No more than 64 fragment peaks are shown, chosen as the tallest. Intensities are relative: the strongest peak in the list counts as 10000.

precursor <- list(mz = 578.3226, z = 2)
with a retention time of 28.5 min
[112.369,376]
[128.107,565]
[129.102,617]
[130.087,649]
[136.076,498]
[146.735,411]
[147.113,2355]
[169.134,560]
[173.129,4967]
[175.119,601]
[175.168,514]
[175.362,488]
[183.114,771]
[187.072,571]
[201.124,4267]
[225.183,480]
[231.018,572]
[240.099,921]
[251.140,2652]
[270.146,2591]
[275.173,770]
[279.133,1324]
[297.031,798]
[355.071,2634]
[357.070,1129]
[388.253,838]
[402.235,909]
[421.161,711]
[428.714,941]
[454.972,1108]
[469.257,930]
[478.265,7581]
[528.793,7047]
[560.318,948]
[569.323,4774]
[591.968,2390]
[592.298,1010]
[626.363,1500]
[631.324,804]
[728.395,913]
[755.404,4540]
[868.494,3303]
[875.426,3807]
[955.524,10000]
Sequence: VTSLETHLQK, probability 0.99
Modified residues: none; Backbone bonds with an ion: 9 of 9; Protein: Receptor-type tyrosine-protein phosphatase alpha (PTPRA, P18433); Location: 511-520; Organism: Homo sapiens; Neutral mass: 1154.631 Da; Residues the ladder does not order: none
Peak annotations: 147.113 is y1+; 275.173 is y2+; 388.253 is y3+; 626.363 is y5+; 755.404 is y6+; 868.494 is y7+; 955.524 is y8+; 478.265 is y8++; 528.793 is y9++; 201.124 is b2+; 631.324 is b6+; 129.102 is y1-H2O+; 130.087 is y1-NH3+; 469.257 is y8-H2O++; 183.114 is b2-H2O+; 270.146 is b3-H2O+; 173.129 is a2+; 569.323 is parent-H2O++

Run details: Organism: Homo sapiens. Note that fragmentation was by HCD.